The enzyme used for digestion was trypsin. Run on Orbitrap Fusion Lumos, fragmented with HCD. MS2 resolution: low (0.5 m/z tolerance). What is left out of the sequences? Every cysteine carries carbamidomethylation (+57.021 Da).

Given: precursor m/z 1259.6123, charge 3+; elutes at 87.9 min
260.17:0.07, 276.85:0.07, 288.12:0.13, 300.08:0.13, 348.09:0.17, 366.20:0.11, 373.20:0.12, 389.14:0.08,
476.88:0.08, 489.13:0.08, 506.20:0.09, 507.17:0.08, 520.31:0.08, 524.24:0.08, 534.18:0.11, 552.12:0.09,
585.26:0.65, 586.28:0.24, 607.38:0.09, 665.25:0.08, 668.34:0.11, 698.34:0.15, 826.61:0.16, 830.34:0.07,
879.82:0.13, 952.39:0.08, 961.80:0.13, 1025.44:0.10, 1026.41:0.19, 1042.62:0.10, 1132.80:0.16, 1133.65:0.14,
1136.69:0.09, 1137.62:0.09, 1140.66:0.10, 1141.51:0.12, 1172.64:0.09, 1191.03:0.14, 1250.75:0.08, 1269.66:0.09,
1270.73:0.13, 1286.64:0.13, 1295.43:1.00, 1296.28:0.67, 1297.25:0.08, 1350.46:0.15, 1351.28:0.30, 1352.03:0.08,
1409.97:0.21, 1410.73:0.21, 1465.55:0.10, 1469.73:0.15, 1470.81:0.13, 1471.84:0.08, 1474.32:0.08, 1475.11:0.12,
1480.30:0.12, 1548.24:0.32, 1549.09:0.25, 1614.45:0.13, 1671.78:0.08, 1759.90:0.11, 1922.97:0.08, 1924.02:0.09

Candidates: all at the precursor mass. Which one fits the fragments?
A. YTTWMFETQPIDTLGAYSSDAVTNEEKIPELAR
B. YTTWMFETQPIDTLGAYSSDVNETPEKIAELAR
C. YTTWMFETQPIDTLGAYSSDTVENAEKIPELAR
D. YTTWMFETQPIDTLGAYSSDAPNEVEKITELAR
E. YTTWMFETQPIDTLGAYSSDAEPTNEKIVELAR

C: YTTWMFETQPIDTLGAYSSDTVENAEKIPELAR. Number of matched b and y ions: 17 for A, 15 for B, 20 for C, 14 for D and 16 for E.

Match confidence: 0.90
Marked peaks: b4++ at 276.85, b3-H2O at 348.09, b3 at 366.20, a4 at 524.24, b4-H2O at 534.18, b4 at 552.12, y5 at 585.26, y5 isotope at 586.28, y6 at 698.34, y7 at 826.61, b6 at 830.34, y16++ at 879.82, y17-H2O++ at 952.39, y17++ at 961.80, y19++ at 1025.44, y9 at 1026.41, y21++ at 1132.80, y10 at 1140.66, y11 at 1269.66, y24++ at 1295.43, y26++ at 1409.97, y13 at 1469.73, y13 isotope at 1470.81, y27++ at 1474.32, y28++ at 1548.24, b13 at 1614.45, y15 at 1671.78